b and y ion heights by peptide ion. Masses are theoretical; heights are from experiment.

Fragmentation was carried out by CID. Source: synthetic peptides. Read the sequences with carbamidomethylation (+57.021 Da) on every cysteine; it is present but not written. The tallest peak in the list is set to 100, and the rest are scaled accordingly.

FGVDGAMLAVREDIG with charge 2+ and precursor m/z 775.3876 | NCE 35
304.150	2	y3
419.193	9	b4
433.193	2	y4
502.266	2	y9++
547.251	4	b6
559.295	5	b11++
589.294	36	y5
623.808	5	y12++
673.343	3	y13++
678.292	7	b7
681.330	100	b13++
688.362	49	y6
701.853	4	y14++
737.872	40	b14++
759.400	29	y7
791.376	6	b8
862.413	12	b9
872.484	17	y8
961.481	19	b10
1003.524	19	y9
1074.561	3	y10
1117.582	9	b11
1131.583	13	y11
1246.625	9	b12
1361.652	7	b13

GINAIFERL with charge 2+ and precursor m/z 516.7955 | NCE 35
171.113	5	b2
285.156	10	b3
288.203	12	y2
339.203	3	y5++
356.193	35	b4
417.246	25	y3
431.743	33	y7++
451.248	80	b8++
469.277	69	b5
488.285	14	y8++
564.314	100	y4
616.345	16	b6
677.398	50	y5
745.388	9	b7
748.435	15	y6
862.478	22	y7
901.489	15	b8

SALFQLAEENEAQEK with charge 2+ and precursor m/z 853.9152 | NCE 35
272.160	5	b3
276.155	9	y2
404.214	10	y3
419.229	7	b4
475.251	20	y4
547.287	9	b5
604.294	13	y5
644.804	6	y11++
660.372	32	b6
718.337	65	y6
731.409	24	b7
774.881	17	y13++
810.399	4	y14++
847.379	14	y7
860.451	6	b8
976.422	73	y8
989.494	22	b9
1047.459	100	y9
1103.537	8	b10
1160.543	53	y10
1232.579	19	b11
1288.602	23	y11
1303.616	19	b12
1431.675	17	b13
1435.670	5	y12
1560.718	10	b14

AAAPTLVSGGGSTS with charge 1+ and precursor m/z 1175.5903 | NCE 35
412.219	1	b5
525.303	9	b6
552.226	12	y7
624.372	31	b7
651.294	17	y8
711.404	12	b8
764.378	6	y9
768.425	14	b9
825.446	17	b10
865.426	1	y10
882.468	34	b11
962.479	100	y11
969.500	29	b12
1033.516	52	y12
1070.548	39	b13

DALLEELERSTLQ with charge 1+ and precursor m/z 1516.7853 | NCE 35
604.341	9	y5
671.325	2	b6
784.409	2	b7
846.468	10	y7
913.451	3	b8
975.511	13	y8
1069.552	8	b9
1104.553	2	y9
1156.584	2	b10
1217.637	3	y10
1257.632	4	b11
1330.721	5	y11
1370.716	18	b12
1401.758	100	y12